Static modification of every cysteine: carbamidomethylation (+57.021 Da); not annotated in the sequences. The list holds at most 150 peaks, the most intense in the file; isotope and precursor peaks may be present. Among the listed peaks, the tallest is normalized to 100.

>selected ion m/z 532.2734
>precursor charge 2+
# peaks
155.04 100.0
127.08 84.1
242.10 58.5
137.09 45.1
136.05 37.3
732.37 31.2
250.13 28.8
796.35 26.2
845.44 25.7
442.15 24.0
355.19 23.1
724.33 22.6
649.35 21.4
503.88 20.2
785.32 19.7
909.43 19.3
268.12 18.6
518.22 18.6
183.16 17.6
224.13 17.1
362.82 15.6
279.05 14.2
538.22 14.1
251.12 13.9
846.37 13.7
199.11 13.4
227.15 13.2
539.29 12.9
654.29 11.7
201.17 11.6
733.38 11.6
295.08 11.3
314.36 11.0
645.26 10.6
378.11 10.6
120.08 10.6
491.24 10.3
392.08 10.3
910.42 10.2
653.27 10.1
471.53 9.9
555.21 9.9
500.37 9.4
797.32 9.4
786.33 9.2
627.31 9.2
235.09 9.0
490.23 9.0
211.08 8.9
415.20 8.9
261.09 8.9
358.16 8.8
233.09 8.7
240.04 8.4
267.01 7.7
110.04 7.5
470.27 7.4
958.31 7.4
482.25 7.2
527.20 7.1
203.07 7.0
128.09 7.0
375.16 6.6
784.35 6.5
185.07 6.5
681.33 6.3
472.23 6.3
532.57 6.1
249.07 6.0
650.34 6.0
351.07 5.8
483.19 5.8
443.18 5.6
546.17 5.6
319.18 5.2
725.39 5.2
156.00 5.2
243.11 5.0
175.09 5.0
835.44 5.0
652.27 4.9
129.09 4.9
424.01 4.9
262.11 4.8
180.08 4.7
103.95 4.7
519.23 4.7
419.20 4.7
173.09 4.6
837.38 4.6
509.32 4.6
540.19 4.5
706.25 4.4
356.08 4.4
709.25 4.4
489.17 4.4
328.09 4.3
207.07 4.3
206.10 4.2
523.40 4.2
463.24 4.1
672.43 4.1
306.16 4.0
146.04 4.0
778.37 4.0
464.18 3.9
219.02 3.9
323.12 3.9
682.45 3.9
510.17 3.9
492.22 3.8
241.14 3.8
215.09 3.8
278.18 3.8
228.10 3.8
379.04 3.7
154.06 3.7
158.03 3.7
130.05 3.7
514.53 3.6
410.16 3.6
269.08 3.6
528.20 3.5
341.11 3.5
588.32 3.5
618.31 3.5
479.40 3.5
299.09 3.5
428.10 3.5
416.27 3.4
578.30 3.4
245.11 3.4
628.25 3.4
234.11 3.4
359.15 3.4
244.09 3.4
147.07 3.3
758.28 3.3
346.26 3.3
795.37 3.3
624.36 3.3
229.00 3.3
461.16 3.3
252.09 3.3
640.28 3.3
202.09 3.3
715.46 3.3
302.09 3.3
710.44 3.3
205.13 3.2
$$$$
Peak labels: 103.95 Imm-M; 127.08 a2; 136.05 Imm-Y; 137.09 y1-18 or b2-18; 155.04 y1 or b2; 224.13 y2-18; 240.04 a3; 242.10 y2; 250.13 b3-18; 268.12 b3; 355.19 y3; 356.08 y3 isotope; 415.20 b4; 416.27 b4 isotope; 503.88 y8^2+; 518.22 y4; 519.23 y4 isotope; 546.17 b5; 649.35 y5; 650.34 y5 isotope; 709.25 b6; 778.37 y6-18; 796.35 y6; 797.32 y6 isotope; 909.43 y7 or b8
Best hit: GPLM(+15.99)MYISK(+8.01) (fairly confident, 95%)
Formula: C41[13C]6H78N8[15N]2O13S2
Calculated mass: 1062.5333 Da
Source protein: Elongation factor 2 (EEF2, P13639)
Residues: 392-400
Neutral mass: 1062.532 Da
Order not fixed by the main ion series: P2-L3, S8-K9

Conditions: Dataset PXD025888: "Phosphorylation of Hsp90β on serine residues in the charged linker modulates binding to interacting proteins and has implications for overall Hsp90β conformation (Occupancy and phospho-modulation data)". organism=Homo sapiens. The measurements were made on Orbitrap Fusion. Expect fragment mass errors of up to 0.5 m/z.